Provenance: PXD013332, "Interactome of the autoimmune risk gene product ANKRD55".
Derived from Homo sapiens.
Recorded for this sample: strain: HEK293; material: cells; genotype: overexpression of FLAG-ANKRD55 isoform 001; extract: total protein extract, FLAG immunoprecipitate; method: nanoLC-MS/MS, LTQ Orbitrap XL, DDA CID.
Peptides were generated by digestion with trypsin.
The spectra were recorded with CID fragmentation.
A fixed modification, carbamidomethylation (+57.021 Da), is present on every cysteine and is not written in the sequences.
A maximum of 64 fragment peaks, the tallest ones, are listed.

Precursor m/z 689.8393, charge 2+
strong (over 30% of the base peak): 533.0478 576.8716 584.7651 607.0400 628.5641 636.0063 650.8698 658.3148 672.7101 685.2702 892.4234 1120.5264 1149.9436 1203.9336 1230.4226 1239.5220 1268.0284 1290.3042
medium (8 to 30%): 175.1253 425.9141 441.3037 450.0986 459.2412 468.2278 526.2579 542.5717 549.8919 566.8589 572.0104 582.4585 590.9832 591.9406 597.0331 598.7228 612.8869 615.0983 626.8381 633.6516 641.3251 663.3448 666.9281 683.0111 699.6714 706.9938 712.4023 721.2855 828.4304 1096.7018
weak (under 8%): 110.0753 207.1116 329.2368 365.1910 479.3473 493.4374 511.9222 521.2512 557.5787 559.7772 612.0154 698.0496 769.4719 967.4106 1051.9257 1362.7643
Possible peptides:
1) AGLSSAPHHM(+15.99)AQR (toss-up, 50%)
2) anything else (toss-up, 50%)
Observed mass: 1377.664 Da
Assignments: y4 521.2512, y5 658.3148, y7 892.4234